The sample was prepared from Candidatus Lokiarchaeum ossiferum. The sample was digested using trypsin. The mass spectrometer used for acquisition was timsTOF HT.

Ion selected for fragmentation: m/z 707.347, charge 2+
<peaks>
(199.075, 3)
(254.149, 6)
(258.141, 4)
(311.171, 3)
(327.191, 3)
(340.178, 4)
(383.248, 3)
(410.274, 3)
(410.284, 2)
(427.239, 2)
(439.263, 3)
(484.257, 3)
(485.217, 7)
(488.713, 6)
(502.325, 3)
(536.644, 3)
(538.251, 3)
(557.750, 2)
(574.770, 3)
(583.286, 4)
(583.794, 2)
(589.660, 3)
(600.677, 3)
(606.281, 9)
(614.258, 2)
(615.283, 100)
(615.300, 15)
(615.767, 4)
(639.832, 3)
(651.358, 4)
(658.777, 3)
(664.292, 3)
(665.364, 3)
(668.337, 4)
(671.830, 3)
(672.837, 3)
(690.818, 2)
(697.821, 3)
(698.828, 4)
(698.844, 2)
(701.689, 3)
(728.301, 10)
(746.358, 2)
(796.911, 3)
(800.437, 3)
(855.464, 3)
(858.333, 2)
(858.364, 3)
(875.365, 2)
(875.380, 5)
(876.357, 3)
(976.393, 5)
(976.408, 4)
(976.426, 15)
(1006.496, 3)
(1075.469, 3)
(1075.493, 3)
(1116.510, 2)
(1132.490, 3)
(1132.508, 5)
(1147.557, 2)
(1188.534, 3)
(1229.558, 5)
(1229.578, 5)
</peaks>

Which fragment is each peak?
m/z 254.15: internal PGV
m/z 485.22: y_3+
m/z 488.71: y_7++
m/z 538.25: y_8++
m/z 557.75: y_9-H2O++
m/z 583.29: y_10-CH4SO++
m/z 606.28: y_10-H2O++
m/z 614.26: y_4+
m/z 615.28: y_10++
m/z 671.83: y_11++
m/z 698.83: p-NH3++
m/z 728.30: y_5+
m/z 800.44: b_8+
m/z 858.33: y_6-NH3+
m/z 875.37: y_6+
m/z 976.43: y_7+
m/z 1075.49: y_8+
m/z 1132.51: y_9+
m/z 1229.56: y_10+

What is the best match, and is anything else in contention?
ALPGVTFNEM[Oxidation]YR (confidence 99%)

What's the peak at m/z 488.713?
The peak at m/z 488.713 comes from y_7++, that is, the last 7 residues (TFNEMYR), charge 2+.

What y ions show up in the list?
y3, y4, y5, y6, y7, y8, y9, y10 and y11.

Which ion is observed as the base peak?
The peak at m/z 615.283 is assigned to y_10++, which represents the last 10 residues (PGVTFNEMYR), charge 2+.